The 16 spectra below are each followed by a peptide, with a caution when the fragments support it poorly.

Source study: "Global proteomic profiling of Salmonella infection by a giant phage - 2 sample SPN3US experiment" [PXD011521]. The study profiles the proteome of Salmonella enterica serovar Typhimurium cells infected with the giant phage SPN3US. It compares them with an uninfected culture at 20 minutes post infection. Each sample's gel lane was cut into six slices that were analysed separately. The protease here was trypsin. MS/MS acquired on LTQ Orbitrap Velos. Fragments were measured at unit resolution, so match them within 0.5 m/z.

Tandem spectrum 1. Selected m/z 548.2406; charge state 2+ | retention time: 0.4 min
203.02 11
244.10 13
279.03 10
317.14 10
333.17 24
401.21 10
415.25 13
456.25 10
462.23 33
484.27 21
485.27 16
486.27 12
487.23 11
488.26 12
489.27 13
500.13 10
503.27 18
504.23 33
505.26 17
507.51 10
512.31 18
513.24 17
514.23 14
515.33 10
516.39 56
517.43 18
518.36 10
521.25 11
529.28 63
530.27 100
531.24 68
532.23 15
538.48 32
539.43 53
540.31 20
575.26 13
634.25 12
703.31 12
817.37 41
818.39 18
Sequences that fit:
  M[Oxidation]MNQIEADK 0.70
  MM[Oxidation]NQIEADK 0.25
The fragments leave the site open.
Annotation (top candidate): 244.10 -> y2-H2O+ | 279.03 -> b2+ | 333.17 -> y3+ | 462.23 -> y4+ | 503.27 -> b4-H2O+ | 521.25 -> b4+ | 539.43 -> parent-H2O++ | 575.26 -> y5+ | 634.25 -> b5+ | 703.31 -> y6+ | 817.37 -> y7+ | 818.39 -> y7+ isotope

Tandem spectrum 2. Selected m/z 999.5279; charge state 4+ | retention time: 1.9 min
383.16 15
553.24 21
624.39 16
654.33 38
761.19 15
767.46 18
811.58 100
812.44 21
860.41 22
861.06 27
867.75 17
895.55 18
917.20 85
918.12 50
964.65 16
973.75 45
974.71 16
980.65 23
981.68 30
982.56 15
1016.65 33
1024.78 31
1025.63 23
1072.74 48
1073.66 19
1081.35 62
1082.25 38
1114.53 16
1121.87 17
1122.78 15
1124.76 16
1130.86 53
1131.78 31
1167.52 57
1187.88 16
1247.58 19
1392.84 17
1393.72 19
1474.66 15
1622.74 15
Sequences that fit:
  [Gln->pyro-Glu]-QQDYAAISAGVMVC[Carbamidomethyl]GSLVIIVNVISDILGAM[Oxidation]ANPLKHK 0.60
Annotation: 811.58 -> b16++ | 860.41 -> b8+ | 973.75 -> b19++ | 1024.78 -> y19++ | 1072.74 -> y20-H2O++ | 1081.35 -> y20++ | 1187.88 -> y22++

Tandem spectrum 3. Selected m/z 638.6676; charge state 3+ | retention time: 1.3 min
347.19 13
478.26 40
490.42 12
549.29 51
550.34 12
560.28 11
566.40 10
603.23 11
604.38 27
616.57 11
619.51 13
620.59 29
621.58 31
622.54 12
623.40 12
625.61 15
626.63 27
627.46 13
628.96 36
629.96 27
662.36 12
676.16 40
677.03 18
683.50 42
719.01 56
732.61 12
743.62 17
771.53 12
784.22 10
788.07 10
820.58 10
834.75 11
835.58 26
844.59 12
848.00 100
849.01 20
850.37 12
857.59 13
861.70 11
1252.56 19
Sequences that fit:
  LLIGPEGGLSADEIAMTAR 0.90
Annotation: 347.19 -> y3+ | 478.26 -> y4+ | 549.29 -> y5+ | 550.34 -> y5+ isotope | 662.36 -> y6+ | 683.50 -> b14++ | 719.01 -> b15++ | 788.07 -> y16++ | 844.59 -> y17++ | 850.37 -> b9+ | 861.70 -> b18-H2O++ | 1252.56 -> b13+

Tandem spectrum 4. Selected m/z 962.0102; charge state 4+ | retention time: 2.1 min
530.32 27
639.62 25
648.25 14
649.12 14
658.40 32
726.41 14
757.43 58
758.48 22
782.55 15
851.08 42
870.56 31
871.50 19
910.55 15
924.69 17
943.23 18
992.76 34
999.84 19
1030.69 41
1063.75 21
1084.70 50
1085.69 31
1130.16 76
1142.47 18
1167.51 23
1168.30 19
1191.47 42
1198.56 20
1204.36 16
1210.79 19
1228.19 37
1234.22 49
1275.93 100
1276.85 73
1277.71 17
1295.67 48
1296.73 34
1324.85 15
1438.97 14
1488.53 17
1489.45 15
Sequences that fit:
  LGFAIAHALDNTAPAVDGIDSDLQNKIDVIVQALAGAK 0.90
Annotation: 530.32 -> y6+ | 648.25 -> b13++ | 658.40 -> y7+ | 757.43 -> y8+ | 758.48 -> y8+ isotope | 851.08 -> y25+++ | 870.56 -> y9+ | 871.50 -> y9+ isotope | 924.69 -> b19++ | 992.76 -> b29+++ | 999.84 -> y19++ | 1084.70 -> y11+ or y21++ | 1142.47 -> y22++ | 1167.51 -> b34+++ | 1191.47 -> y23++ | 1275.93 -> y25++ | 1295.67 -> b13+ | 1296.73 -> b13+ isotope | 1324.85 -> b26++ | 1438.97 -> b28++ | 1488.53 -> b29++

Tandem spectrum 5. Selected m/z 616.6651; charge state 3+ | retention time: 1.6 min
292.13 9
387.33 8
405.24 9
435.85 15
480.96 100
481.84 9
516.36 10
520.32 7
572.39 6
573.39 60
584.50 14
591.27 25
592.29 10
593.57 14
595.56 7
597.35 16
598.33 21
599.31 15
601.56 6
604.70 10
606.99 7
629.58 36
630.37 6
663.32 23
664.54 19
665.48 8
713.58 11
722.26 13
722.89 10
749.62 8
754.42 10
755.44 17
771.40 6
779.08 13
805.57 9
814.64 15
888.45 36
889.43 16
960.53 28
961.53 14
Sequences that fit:
  GYALDAPTVPSLFEIVR 0.99
Annotation: 292.13 -> b3+ | 387.33 -> y3+ | 405.24 -> b4+ | 435.85 -> b9-H2O++ | 480.96 -> y8++ | 516.36 -> y4+ | 520.32 -> b5+ | 584.50 -> b12-H2O++ | 591.27 -> b6+ | 592.29 -> b6+ isotope | 593.57 -> b12++ | 629.58 -> y11++ | 663.32 -> y5+ | 713.58 -> y13-H2O++ | 722.26 -> y13++ or b14-H2O++ | 771.40 -> b8-H2O+ | 779.08 -> y14++ or b15-H2O++ | 805.57 -> y15-H2O++ | 814.64 -> y15++ | 888.45 -> b9+ | 889.43 -> b9+ isotope | 960.53 -> y8+ | 961.53 -> y8+ isotope

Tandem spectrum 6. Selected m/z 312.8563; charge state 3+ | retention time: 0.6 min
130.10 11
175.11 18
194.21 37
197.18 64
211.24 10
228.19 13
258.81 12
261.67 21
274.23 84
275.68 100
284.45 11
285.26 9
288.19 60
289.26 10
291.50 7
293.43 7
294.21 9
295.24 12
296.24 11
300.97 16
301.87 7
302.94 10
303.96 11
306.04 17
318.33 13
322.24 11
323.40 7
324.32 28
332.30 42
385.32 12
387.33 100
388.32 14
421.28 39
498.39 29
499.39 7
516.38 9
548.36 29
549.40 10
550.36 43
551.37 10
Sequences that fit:
  AHIVELVR 0.99
Annotation: 175.11 -> y1+ | 194.21 -> y3++ | 211.24 -> b4++ | 258.81 -> y4++ | 274.23 -> y2+ | 275.68 -> b5++ | 294.21 -> a3+ | 322.24 -> b3+ | 332.30 -> b6++ | 387.33 -> y3+ | 388.32 -> y3+ isotope | 421.28 -> b4+ | 516.38 -> y4+ | 550.36 -> b5+ | 551.37 -> b5+ isotope

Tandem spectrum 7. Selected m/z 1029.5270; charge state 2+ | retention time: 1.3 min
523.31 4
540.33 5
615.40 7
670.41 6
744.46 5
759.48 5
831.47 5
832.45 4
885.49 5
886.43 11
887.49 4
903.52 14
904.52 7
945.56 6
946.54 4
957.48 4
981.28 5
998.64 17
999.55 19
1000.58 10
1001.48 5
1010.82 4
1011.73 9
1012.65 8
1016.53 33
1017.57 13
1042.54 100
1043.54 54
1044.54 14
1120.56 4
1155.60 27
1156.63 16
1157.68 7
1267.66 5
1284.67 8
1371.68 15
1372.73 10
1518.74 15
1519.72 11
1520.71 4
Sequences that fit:
  AALANVFSELPNSENQVVR 0.99
Annotation: 523.31 -> b6-NH3+ | 540.33 -> b6+ | 615.40 -> y5+ | 670.41 -> b7-NH3+ | 744.46 -> y6+ | 831.47 -> y7+ | 885.49 -> b9-H2O+ | 886.43 -> b9-NH3+ | 887.49 -> b9-NH3+ isotope | 903.52 -> b9+ | 904.52 -> b9+ isotope | 945.56 -> y8+ | 946.54 -> y8+ isotope | 998.64 -> b10-H2O+ | 999.55 -> b10-NH3+ | 1000.58 -> b10-NH3+ isotope | 1016.53 -> b10+ | 1017.57 -> b10+ isotope | 1042.54 -> y9+ | 1043.54 -> y9+ isotope | 1155.60 -> y10+ | 1156.63 -> y10+ isotope | 1267.66 -> y11-NH3+ | 1284.67 -> y11+ | 1371.68 -> y12+ | 1372.73 -> y12+ isotope | 1518.74 -> y13+ | 1519.72 -> y13+ isotope

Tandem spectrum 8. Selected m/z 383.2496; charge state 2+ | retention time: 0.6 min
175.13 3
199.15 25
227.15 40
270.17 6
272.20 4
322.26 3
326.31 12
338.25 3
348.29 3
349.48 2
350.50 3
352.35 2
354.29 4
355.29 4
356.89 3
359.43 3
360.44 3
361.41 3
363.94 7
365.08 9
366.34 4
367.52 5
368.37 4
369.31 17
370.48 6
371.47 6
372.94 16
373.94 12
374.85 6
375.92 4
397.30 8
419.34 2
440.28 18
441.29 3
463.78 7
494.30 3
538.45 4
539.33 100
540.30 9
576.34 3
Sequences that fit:
  IIVAPPR 0.99
Annotation: 175.13 -> y1+ | 199.15 -> a2+ | 227.15 -> b2+ | 272.20 -> y2+ | 326.31 -> b3+ | 369.31 -> y3+ | 370.48 -> y3+ isotope | 397.30 -> b4+ | 440.28 -> y4+ | 441.29 -> y4+ isotope | 494.30 -> b5+ | 539.33 -> y5+ | 540.30 -> y5+ isotope

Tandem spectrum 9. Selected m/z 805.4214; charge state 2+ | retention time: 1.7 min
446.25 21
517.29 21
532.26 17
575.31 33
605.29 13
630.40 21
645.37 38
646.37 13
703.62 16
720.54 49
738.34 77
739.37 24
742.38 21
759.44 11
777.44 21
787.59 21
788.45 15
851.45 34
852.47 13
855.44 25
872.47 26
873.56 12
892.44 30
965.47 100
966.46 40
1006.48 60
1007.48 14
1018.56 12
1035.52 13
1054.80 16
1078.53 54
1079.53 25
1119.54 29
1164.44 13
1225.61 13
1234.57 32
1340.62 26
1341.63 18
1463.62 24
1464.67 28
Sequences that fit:
  GIVDFLNLYEEAVK 0.99
Annotation: 446.25 -> y4+ | 532.26 -> b5+ | 575.31 -> y5+ | 645.37 -> b6+ | 646.37 -> b6+ isotope | 720.54 -> y12++ | 738.34 -> y6+ | 739.37 -> y6+ isotope | 742.38 -> b7-NH3+ | 759.44 -> b7+ | 851.45 -> y7+ | 852.47 -> y7+ isotope | 855.44 -> b8-NH3+ | 872.47 -> b8+ | 873.56 -> b8+ isotope | 965.47 -> y8+ | 966.46 -> y8+ isotope | 1018.56 -> b9-NH3+ | 1035.52 -> b9+ | 1078.53 -> y9+ | 1079.53 -> y9+ isotope | 1164.44 -> b10+ | 1225.61 -> y10+ | 1340.62 -> y11+ | 1341.63 -> y11+ isotope | 1463.62 -> b13+

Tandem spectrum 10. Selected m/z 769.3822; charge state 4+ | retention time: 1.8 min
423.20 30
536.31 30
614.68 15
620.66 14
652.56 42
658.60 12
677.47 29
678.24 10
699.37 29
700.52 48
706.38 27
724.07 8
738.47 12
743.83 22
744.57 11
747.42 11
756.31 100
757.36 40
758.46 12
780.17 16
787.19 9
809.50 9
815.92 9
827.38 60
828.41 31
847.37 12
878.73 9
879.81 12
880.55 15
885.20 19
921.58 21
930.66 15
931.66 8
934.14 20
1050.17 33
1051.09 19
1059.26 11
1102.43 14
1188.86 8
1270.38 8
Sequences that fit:
  THQPFGLLHGGASAALAETLGSMAGYLM[Oxidation]TR 0.90
Annotation: 423.20 -> y3+ | 536.31 -> y4+ | 652.56 -> b13++ | 677.47 -> b21+++ | 699.37 -> y5+ | 706.38 -> b22+++ | 756.31 -> y6+ | 757.36 -> y6+ isotope | 780.17 -> b16++ | 827.38 -> y7+ | 828.41 -> y7+ isotope | 847.37 -> b26+++ | 879.81 -> b18++ | 930.66 -> b19++ | 1050.17 -> b22-H2O++ | 1059.26 -> b22++ | 1102.43 -> y10+ | 1188.86 -> b25++ | 1270.38 -> b26++

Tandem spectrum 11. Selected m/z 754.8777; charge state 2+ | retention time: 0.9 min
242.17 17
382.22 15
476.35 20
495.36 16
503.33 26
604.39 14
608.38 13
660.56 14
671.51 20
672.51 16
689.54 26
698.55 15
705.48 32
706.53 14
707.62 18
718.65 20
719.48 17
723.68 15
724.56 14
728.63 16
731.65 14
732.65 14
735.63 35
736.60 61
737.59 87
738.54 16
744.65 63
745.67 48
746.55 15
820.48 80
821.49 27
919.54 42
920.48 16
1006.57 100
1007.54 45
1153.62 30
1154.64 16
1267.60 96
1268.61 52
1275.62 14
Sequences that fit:
  LQNFSVDTQLESK 0.99
Annotation: 242.17 -> b2+ | 476.35 -> y4+ | 503.33 -> b4+ | 604.39 -> y5+ | 671.51 -> b6-H2O+ | 689.54 -> b6+ or y12-H2O++ | 698.55 -> y12++ | 705.48 -> y6+ | 706.53 -> y6+ isotope | 820.48 -> y7+ | 821.49 -> y7+ isotope | 919.54 -> y8+ | 920.48 -> y8+ isotope | 1006.57 -> y9+ | 1007.54 -> y9+ isotope | 1153.62 -> y10+ | 1154.64 -> y10+ isotope | 1267.60 -> y11+ | 1268.61 -> y11+ isotope | 1275.62 -> b11+

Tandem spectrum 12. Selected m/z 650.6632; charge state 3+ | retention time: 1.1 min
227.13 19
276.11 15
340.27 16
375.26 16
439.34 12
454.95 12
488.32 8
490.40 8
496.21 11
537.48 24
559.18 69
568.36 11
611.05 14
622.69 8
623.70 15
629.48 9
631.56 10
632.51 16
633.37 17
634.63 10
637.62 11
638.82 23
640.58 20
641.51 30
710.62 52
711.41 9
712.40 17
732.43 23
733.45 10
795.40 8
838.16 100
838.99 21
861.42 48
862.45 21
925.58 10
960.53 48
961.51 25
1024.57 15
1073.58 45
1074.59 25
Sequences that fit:
  QM[Oxidation]PSAPQGLAQLASHIER 0.90
Annotation: 276.11 -> b2+ | 454.95 -> b9-H2O++ | 490.40 -> b10-H2O++ | 559.18 -> y16+++ | 641.51 -> y5+ | 710.62 -> y13++ | 712.40 -> y6+ | 795.40 -> b8-H2O+ | 838.16 -> y16++ | 1024.57 -> y9+

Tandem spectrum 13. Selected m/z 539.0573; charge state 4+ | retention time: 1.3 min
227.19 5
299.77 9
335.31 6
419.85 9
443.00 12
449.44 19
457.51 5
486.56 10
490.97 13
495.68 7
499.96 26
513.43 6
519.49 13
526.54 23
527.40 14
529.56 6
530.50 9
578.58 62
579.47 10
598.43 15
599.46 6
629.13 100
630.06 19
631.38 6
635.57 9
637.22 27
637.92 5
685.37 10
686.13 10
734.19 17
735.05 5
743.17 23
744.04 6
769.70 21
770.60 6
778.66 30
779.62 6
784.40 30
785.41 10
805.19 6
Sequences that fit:
  LLDNAAADLTAISGQKPLITK 0.90
Annotation: 227.19 -> b2+ | 419.85 -> y12+++ | 443.00 -> y8++ | 486.56 -> y9++ | 490.97 -> b10-H2O++ | 499.96 -> b10++ | 519.49 -> y15+++ | 526.54 -> b11-H2O++ | 578.58 -> y11++ | 598.43 -> b6+ | 599.46 -> b6+ isotope | 629.13 -> y12++ | 635.57 -> b13++ | 685.37 -> y13++ | 734.19 -> y14-H2O++ | 743.17 -> y14++ | 769.70 -> y15-H2O++ | 778.66 -> y15++ | 784.40 -> b8+ | 785.41 -> b8+ isotope | 805.19 -> y16-H2O++

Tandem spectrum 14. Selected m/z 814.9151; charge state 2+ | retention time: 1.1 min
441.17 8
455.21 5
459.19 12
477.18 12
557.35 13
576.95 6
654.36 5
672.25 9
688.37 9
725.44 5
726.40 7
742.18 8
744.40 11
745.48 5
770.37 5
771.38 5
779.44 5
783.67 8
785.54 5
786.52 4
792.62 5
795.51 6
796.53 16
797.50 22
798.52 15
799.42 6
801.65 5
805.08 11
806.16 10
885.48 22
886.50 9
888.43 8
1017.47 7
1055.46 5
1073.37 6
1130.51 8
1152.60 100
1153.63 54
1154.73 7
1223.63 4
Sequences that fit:
  C[Carbamidomethyl]SASAPGLSPDIAAALK 0.90
Annotation: 455.21 -> y5-H2O+ | 459.19 -> b5-H2O+ | 477.18 -> b5+ | 576.95 -> y12++ | 744.40 -> b8+ | 745.48 -> b8+ isotope | 798.52 -> y8+ | 799.42 -> y8+ isotope | 885.48 -> y9+ | 886.50 -> y9+ isotope | 1152.60 -> y12+ | 1153.63 -> y12+ isotope | 1223.63 -> y13+

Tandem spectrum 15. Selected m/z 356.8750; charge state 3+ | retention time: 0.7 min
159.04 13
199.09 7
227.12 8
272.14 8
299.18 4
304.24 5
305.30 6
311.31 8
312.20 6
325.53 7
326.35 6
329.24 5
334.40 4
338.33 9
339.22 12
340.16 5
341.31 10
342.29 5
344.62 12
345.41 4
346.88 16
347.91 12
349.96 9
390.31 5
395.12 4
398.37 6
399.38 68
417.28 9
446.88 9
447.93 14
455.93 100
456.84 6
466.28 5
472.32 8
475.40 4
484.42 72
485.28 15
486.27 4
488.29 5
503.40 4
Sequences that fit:
  TGLSTHLLAR 0.99
Annotation: 159.04 -> b2+ | 272.14 -> b3+ | 305.30 -> y5++ | 341.31 -> y3-H2O+ or b4-H2O+ | 346.88 -> b7-H2O++ or y6-H2O++ | 399.38 -> y7++ | 446.88 -> y8-H2O++ | 447.93 -> b9++ | 455.93 -> y8++ | 472.32 -> y4+ | 484.42 -> y9++

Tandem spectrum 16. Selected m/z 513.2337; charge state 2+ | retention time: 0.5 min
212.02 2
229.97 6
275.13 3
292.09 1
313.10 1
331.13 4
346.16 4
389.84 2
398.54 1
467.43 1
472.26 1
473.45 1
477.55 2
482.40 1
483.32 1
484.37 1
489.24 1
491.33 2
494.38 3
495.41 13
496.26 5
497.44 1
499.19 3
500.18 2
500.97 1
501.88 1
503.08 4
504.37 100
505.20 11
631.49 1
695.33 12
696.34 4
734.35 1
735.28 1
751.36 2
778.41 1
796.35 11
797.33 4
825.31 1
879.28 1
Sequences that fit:
  DNTWYAGAK 0.99
Annotation: 229.97 -> b2+ | 275.13 -> y3+ | 331.13 -> b3+ | 346.16 -> y4+ | 389.84 -> y7-H2O++ | 499.19 -> b4-H2O+ | 504.37 -> parent-H2O++ | 695.33 -> y6+ | 696.34 -> y6+ isotope | 796.35 -> y7+ | 797.33 -> y7+ isotope